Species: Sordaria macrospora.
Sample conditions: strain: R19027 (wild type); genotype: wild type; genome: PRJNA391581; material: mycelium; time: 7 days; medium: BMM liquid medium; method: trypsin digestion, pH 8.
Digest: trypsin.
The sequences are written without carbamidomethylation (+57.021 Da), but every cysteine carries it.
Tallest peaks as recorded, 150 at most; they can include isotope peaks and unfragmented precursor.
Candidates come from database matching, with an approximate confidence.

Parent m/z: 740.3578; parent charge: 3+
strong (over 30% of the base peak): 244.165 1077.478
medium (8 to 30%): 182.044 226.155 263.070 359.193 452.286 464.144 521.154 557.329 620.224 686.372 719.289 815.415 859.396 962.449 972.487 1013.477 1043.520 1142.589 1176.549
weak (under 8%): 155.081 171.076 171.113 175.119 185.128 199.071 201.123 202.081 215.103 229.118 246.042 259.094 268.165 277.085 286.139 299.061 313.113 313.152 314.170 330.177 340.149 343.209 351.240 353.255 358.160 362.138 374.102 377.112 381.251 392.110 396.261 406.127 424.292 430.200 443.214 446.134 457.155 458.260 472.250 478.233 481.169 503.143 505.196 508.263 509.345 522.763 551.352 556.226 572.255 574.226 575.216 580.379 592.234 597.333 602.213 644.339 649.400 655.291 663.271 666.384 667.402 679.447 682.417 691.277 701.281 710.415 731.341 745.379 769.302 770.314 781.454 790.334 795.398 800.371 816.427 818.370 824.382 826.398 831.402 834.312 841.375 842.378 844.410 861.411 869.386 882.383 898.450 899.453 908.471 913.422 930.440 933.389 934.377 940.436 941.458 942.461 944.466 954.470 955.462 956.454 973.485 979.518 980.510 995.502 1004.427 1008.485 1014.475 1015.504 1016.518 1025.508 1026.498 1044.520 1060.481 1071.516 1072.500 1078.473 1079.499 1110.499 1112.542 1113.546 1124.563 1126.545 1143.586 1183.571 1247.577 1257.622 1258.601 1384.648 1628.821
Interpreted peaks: 244.165 [y2 +PK] | 359.193 [y3 +D] | 458.260 [y4 +V] | 557.329 [y5 +V] | 686.372 [y6 +E] | 815.415 [y7 +E] | 962.449 [y8 +M(ox)] | 1077.478 [y9 +D] | 1176.549 [y10 +V] | 1247.577 [y11 +A] | 263.070 [b2 +DM(ox)] | 377.112 [b3 +N] | 464.144 [b4 +S] | 592.234 [b5 +K] | 859.396 [b8 +PGL] | 430.200 [b8^2] | 972.487 [b9 +L] | 1043.520 [b10 +A] | 1142.589 [b11 +V] | 1257.622 [b12 +D] | 226.155 [y2-H2O] | 898.450 [y8-CH4SO] | 1013.477 [y9-CH4SO] | 1112.542 [y10-CH4SO] | 199.071 [b2-CH4SO] | 313.113 [b3-CH4SO] | 446.134 [b4-H2O] | 574.226 [b5-H2O] | 575.216 [b5-NH3] | 795.398 [b8-CH4SO] | 954.470 [b9-H2O] | 955.462 [b9-NH3] | 478.233 [b9-NH3^2] | 979.518 [b10-CH4SO] | 1025.508 [b10-H2O] | 1026.498 [b10-NH3] | 831.402 [a8] | 155.081 [internal-PG] | 171.113 [internal-GL] | 185.128 [internal-LA] | 201.123 [internal-EV-CO] | 202.081 [internal-NS] | 215.103 [internal-VD] | 229.118 [internal-EV] | 259.094 [internal-EE] | 268.165 [internal-PGL] | 277.085 [internal-M(ox)E] | 286.139 [internal-AVD] | 314.170 [internal-VVD] | 330.177 [internal-NSK] | 340.149 [internal-EEV-H2O] | 358.160 [internal-EEV] | 362.138 [internal-VDM(ox)] | 374.102 [internal-DM(ox)E-H2O] | 381.251 [internal-PGLL] | 392.110 [internal-DM(ox)E] | 396.261 [internal-KPGL] | 406.127 [internal-M(ox)EE] | 443.214 [internal-EVVD] | 452.286 [internal-PGLLA] | 505.196 [internal-M(ox)EEV] | 521.154 [internal-DM(ox)EE] | 551.352 [internal-PGLLAV] | 899.453 [y8-CH4SO iso1] | 973.485 [b9 iso1] | 1014.475 [y9-CH4SO iso1] | 1044.520 [b10 iso1] | 1078.473 [y9 iso1] | 1113.546 [y10-CH4SO iso1] | 1143.586 [b11 iso1]
What it could be:
#1 DM(ox)NSKPGLLAVDM(ox)EEVVDPK | very strong, 99%
Modified residues: oxidation on M2 and oxidation on M13
Theoretical neutral mass: 2218.0497 Da
Precursor error: +0.8 ppm
Bonds covered: 15 of 19
Protein's organism: Sordaria macrospora
Measured neutral mass: 2218.052 Da
Residues the ladder does not order: D1-M2, P6-L8, P19-K20